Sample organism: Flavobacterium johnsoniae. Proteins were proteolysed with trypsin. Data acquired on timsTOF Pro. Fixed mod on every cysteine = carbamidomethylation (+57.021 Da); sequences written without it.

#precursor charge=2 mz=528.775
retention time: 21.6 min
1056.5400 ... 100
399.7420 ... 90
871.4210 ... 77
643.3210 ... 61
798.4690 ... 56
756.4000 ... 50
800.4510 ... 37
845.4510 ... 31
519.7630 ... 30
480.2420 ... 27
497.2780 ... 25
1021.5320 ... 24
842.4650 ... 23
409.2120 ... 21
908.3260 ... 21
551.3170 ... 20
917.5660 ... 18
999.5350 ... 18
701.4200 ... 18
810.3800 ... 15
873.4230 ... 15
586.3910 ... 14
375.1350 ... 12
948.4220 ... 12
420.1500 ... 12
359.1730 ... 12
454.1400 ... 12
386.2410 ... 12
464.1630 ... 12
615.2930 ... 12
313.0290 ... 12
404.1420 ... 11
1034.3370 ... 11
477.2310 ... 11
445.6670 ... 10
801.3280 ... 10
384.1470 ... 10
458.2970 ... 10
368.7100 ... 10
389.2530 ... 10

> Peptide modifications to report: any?
No, there is none to report.

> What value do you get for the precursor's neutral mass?
M = (m/z − 1.00728) × 2 = 1055.535 Da.

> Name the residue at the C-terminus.
K (lysine).

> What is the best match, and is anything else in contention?
GKDLYAFDK (confident)

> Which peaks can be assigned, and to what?
1056.5400 is precursor, 871.4210 is y7, 643.3210 is y5, 756.4000 is y6, 519.7630 is precursor-H2O(2+), 480.2420 is y4, 409.2120 is y3, 999.5350 is y8

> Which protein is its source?
Uncharacterized protein (Fjoh_2059, A5FI83), residues 1574 to 1582.

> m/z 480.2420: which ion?
The peak at m/z 480.2420 is the ion y4, which here means the last 4 residues (AFDK), charge 1+.

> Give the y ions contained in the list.
y3, y4, y5, y6, y7 and y8.

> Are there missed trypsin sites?
Uncut after K2; total 1.